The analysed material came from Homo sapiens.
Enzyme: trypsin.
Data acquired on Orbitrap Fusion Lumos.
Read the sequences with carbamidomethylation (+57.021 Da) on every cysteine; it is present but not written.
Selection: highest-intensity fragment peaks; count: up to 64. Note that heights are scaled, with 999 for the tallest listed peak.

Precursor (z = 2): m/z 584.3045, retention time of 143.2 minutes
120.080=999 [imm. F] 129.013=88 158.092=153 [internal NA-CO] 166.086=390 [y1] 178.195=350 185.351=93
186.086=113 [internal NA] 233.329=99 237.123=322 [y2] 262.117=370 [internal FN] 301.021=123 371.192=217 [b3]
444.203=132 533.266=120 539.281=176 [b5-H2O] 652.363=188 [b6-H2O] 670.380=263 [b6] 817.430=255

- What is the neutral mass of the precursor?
  Mass (neutral) 1166.594 Da, computed as (m/z − 1.00728) × 2.

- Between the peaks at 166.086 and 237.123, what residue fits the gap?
  The distance between the peaks is 71.037, which fits the residue mass of alanine (A), 71.037.

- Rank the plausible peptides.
  1. QEIVSLFNAF: confident, 99%